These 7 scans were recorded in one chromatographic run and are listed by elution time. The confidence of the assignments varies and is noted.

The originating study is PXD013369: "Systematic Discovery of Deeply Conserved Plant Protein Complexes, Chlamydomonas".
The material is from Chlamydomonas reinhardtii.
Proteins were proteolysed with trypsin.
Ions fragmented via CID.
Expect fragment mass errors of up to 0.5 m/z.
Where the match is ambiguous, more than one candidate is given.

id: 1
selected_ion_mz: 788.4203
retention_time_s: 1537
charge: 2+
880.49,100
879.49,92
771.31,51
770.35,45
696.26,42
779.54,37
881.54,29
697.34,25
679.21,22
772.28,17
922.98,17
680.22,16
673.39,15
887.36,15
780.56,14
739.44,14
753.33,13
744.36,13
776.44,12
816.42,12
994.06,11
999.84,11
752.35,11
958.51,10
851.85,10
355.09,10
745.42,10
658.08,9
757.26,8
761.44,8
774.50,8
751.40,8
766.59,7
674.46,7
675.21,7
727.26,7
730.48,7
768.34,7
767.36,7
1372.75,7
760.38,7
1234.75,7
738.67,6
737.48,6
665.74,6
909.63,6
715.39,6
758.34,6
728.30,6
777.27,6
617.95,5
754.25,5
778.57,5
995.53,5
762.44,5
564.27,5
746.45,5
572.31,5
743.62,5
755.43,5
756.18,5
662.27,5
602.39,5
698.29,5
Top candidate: INNPAADPPLRPDGK at M+1 [speculative]; alternatively IN[Deamidated]NPAADPPLRPDGK [speculative]
Fragment ions (top candidate):
| m/z | ion |
|---|---|
| 564.27 | b6-NH3 |
| 572.31 | y5 |
| 679.21 | b7-NH3 |
| 696.26 | b7 |
| 776.44 | b8-NH3 |
| 777.27 | b8-NH3 isotope |
| 879.49 | y8 |

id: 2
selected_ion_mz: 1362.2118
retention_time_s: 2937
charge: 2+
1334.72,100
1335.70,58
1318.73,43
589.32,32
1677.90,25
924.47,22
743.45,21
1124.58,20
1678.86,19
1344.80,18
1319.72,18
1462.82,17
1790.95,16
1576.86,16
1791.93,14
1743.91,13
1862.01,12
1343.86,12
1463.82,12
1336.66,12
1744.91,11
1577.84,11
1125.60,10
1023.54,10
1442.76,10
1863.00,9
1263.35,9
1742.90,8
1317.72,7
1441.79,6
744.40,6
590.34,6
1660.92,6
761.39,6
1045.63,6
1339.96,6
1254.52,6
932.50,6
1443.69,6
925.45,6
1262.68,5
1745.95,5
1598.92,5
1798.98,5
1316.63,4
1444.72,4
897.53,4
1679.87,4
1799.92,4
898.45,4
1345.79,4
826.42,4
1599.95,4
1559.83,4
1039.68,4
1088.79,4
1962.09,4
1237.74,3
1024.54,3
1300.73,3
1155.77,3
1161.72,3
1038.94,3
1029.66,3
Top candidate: VVSNFVSQALTNKPITVYGDGQQTR at M+1 [firm]
Modified residues: none | Calculated monoisotopic mass: 2721.4086 Da | Intensity explained: 69%
Fragment ions:
| m/z | ion |
|---|---|
| 589.32 | y5 |
| 590.34 | y5 isotope |
| 743.45 | b14^2 or y7-H2O |
| 761.39 | y7 |
| 924.47 | y8 |
| 925.45 | y8 isotope |
| 932.50 | b9 |
| 1023.54 | y9 |
| 1024.54 | y9 isotope |
| 1045.63 | b10 |
| 1088.79 | y20^2 |
| 1124.58 | y10 |
| 1125.60 | y10 isotope |
| 1237.74 | y11 |
| 1262.68 | y23^2 |
| 1316.63 | y12-H2O |
| 1317.72 | y12-NH3 |
| 1334.72 | y12 |
| 1335.70 | y12 isotope |
| 1462.82 | y13 |
| 1463.82 | y13 isotope |
| 1559.83 | y14-NH3 |
| 1576.86 | y14 |
| 1577.84 | y14 isotope |
| 1598.92 | b15 |
| 1599.95 | b15 isotope |
| 1660.92 | y15-NH3 |
| 1677.90 | y15 |
| 1678.86 | y15 isotope |
| 1790.95 | y16 |
| 1791.93 | y16 isotope |
| 1798.98 | b17 |
| 1799.92 | b17 isotope |
| 1862.01 | y17 |
| 1863.00 | y17 isotope |
| 1962.09 | b18 |

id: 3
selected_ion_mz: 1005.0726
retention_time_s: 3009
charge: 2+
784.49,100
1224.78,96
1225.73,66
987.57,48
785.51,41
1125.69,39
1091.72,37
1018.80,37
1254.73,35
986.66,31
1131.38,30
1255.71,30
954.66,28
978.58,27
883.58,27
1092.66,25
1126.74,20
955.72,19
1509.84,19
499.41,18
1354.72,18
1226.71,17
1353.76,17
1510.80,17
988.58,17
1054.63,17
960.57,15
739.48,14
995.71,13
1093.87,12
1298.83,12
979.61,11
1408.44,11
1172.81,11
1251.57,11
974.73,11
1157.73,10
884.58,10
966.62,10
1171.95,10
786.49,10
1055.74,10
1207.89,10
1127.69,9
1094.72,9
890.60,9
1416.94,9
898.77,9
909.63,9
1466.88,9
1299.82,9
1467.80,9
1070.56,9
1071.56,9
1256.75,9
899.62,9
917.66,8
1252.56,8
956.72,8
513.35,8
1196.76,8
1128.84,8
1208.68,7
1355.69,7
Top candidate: VLTEVIVYHAVPGMPLAAK at M+1 [firm]
Modified residues: none | Calculated monoisotopic mass: 2007.1227 Da | Intensity explained: 60%
Fragment ions:
| m/z | ion |
|---|---|
| 499.41 | y5 |
| 784.49 | y8 |
| 785.51 | y8 isotope |
| 883.58 | y9 |
| 884.58 | y9 isotope |
| 898.77 | y17^2 |
| 917.66 | b8 |
| 954.66 | y10 |
| 955.72 | y10 isotope |
| 995.71 | prec-H2O^2 |
| 1054.63 | b9 |
| 1055.74 | b9 isotope |
| 1091.72 | y11 |
| 1092.66 | y11 isotope |
| 1125.69 | b10 |
| 1126.74 | b10 isotope |
| 1196.76 | a11 |
| 1224.78 | b11 |
| 1225.73 | b11 isotope |
| 1254.73 | y12 |
| 1255.71 | y12 isotope |
| 1353.76 | y13 |
| 1354.72 | y13 isotope |
| 1466.88 | y14 |
| 1467.80 | y14 isotope |
| 1509.84 | b14 |
| 1510.80 | b14 isotope |

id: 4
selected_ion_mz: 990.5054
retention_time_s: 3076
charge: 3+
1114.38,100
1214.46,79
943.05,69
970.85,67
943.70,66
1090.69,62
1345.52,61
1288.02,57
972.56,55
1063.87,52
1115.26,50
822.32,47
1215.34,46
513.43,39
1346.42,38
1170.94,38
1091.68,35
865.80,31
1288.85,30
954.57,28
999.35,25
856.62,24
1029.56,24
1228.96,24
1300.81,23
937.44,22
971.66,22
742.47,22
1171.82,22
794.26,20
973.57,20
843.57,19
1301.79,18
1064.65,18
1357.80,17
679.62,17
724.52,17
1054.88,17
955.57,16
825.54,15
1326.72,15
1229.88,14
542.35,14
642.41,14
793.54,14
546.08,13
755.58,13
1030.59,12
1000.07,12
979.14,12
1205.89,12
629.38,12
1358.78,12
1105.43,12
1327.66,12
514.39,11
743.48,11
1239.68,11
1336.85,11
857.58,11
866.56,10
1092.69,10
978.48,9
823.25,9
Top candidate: AAHDFSLTEGPLSGPMGPLPHTLEPQLR at M+1 [firm]
Modified residues: none | Calculated monoisotopic mass: 2967.4913 Da | Intensity explained: 72%
Fragment ions:
| m/z | ion |
|---|---|
| 513.43 | y4 |
| 514.39 | y4 isotope |
| 542.35 | b5 |
| 546.08 | y9^2 |
| 629.38 | b6 |
| 642.41 | y5 |
| 679.62 | y12^2 |
| 742.47 | b7 |
| 743.48 | b7 isotope |
| 755.58 | y6 |
| 793.54 | y14^2 |
| 822.32 | y15^2 |
| 843.57 | b8 |
| 856.62 | y7 |
| 857.58 | y7 isotope |
| 865.80 | y16^2 |
| 943.05 | y26^3 |
| 954.57 | b9-H2O |
| 955.57 | b9-H2O isotope |
| 970.85 | y18^2 |
| 972.56 | b9 |
| 973.57 | b9 isotope |
| 999.35 | y19^2 |
| 1029.56 | b10 |
| 1030.59 | b10 isotope |
| 1063.87 | y20^2 |
| 1090.69 | y9 |
| 1091.68 | y9 isotope |
| 1114.38 | y21^2 |
| 1170.94 | y22^2 |
| 1214.46 | y23^2 |
| 1228.96 | b24^2 |
| 1239.68 | b12 |
| 1288.02 | y24^2 |
| 1300.81 | y11 |
| 1301.79 | y11 isotope |
| 1326.72 | b13 |
| 1327.66 | b13 isotope |
| 1345.52 | y25^2 |
| 1357.80 | y12 |
| 1358.78 | y12 isotope |

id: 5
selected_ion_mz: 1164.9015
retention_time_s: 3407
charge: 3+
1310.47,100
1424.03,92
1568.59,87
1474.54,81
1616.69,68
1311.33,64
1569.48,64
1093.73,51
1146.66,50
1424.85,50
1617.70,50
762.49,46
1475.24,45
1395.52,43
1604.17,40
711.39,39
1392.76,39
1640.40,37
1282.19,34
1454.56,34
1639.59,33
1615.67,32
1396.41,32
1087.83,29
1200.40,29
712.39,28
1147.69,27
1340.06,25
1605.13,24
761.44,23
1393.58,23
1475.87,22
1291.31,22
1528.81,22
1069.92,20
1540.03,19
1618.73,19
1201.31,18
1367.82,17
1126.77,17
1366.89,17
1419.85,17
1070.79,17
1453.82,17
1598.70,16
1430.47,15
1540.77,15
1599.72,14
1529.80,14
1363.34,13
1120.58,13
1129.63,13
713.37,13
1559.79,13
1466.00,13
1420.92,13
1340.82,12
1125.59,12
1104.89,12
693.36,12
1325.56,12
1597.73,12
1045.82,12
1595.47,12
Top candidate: NVAAGMTGGLGYFLDEDGSFTDKVNTEIVSVQR at M+2 [tentative]; alternatively NVAAGMTGGLGYFLDEDGSFTDKVN[Deamidated]TEIVSVQR at M+1 [speculative]
Fragment ions (top candidate):
| m/z | ion |
|---|---|
| 1069.92 | y19^2 or y30^3 |
| 1126.77 | y20^2 |
| 1200.40 | y21^2 |
| 1310.47 | y23^2 |
| 1366.89 | y24^2 |
| 1395.52 | y25^2 or b27^2 |
| 1424.03 | y26^2 |
| 1474.54 | y27^2 |
| 1540.03 | y28^2 |
| 1568.59 | y29^2 |
| 1604.17 | y30^2 |
| 1639.59 | y31^2 |

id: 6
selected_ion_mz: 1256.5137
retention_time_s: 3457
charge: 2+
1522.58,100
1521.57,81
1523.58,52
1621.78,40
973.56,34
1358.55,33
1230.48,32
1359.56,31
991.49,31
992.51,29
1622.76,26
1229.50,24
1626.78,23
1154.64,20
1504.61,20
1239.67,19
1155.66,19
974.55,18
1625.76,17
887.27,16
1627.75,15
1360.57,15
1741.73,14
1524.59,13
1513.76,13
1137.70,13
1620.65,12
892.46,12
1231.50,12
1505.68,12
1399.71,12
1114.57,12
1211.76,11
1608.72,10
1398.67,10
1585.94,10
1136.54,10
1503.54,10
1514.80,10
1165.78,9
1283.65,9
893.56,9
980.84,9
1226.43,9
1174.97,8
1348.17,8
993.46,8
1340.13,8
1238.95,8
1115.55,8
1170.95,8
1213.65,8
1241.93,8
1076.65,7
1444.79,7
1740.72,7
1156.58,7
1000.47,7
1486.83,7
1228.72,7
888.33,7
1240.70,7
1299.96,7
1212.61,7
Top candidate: GLSAGLDDYVYEDNLDNDDDFM[Oxidation] [good]
Modified residues: oxidation on M22 | Calculated monoisotopic mass: 2510.9908 Da | Intensity explained: 39%
Fragment ions:
| m/z | ion |
|---|---|
| 887.27 | y7 |
| 888.33 | y7 isotope |
| 892.46 | b9 |
| 893.56 | b9 isotope |
| 973.56 | b10-H2O |
| 974.55 | b10-H2O isotope |
| 991.49 | b10 |
| 1000.47 | y8 |
| 1114.57 | y9 |
| 1115.55 | y9 isotope |
| 1136.54 | b11-H2O |
| 1154.64 | b11 |
| 1229.50 | y10 |
| 1283.65 | b12 |
| 1358.55 | y11 |
| 1359.56 | y11 isotope |
| 1398.67 | b13 |
| 1503.54 | y12-H2O |
| 1521.57 | y12 |
| 1608.72 | b15-NH3 |
| 1620.65 | y13 |
| 1625.76 | b15 |
| 1740.72 | b16 |

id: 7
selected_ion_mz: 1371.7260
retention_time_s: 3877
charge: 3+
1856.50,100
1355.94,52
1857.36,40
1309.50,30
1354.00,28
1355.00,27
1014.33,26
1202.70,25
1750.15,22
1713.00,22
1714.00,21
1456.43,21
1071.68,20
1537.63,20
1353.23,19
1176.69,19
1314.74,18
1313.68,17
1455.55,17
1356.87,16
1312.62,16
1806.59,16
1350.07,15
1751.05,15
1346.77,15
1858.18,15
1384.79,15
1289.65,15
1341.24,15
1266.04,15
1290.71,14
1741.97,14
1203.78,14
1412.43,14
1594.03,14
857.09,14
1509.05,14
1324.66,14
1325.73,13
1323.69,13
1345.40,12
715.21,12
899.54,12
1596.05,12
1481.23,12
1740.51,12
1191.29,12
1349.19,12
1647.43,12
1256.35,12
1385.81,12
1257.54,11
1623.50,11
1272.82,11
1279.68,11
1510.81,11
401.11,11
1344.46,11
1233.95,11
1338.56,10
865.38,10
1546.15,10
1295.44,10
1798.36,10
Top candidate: DGVAGLQSVVLYSLPELDGAVDTVPLGGLVGDDIYLVPER at M+2 [fair]
Fragment ions:
| m/z | ion |
|---|---|
| 857.09 | y16^2 |
| 1176.69 | y10 |
| 1191.29 | b24-H2O^2 |
| 1202.70 | b12 |
| 1203.78 | b12 isotope |
| 1289.65 | b13 |
| 1290.71 | b13 isotope |
| 1353.23 | b28-H2O^2 |
| 1384.79 | b14-H2O |
| 1455.55 | y28^2 |
| 1713.00 | y16 |
| 1714.00 | y16 isotope |
| 1741.97 | b17 |
| 1750.15 | b35^2 |
| 1806.59 | b36^2 |